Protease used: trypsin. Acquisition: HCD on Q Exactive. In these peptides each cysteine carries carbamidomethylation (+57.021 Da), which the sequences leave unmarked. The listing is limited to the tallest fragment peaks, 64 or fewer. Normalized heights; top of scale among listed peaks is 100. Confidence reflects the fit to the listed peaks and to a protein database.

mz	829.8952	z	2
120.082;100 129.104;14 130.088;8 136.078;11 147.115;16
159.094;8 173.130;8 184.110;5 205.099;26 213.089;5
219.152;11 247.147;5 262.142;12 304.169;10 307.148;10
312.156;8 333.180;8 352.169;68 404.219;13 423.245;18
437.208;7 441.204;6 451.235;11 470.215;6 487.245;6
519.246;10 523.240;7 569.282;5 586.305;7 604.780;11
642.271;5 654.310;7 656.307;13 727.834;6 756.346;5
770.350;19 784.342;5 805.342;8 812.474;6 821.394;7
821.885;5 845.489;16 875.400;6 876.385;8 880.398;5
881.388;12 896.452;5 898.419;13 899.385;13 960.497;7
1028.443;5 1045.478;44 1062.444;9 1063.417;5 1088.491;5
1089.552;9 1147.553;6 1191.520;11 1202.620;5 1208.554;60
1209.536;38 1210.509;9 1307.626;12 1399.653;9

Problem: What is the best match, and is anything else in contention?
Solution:
* FGFVYFQNHDAADK: 0.99

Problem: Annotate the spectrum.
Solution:
imm F: 120.082
y1-H2O: 129.104
y1-NH3: 130.088
imm Y: 136.078
y1: 147.115
b2: 205.099
internal FV-CO: 219.152
internal FV: 247.147
y2: 262.142
internal GFV: 304.169
y3: 333.180
b3: 352.169
y4: 404.219
a4: 423.245
y8-NH3^2: 441.204
b4: 451.235
y5: 519.246
y9^2: 523.240
y10^2: 604.780
y11^2: 654.310
y6: 656.307
y12^2: 727.834
y13^2: 756.346
y7: 770.350
prec-NH3^2: 821.394
y8-H2O: 880.398
y8-NH3: 881.388
y8: 898.419
y9-NH3: 1028.443
y9: 1045.478
y10-NH3: 1191.520
y10: 1208.554
y11: 1307.626

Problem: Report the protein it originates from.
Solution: Heterogeneous nuclear ribonucleoprotein A0 (HNRNPA0, Q13151), residues 141 to 154.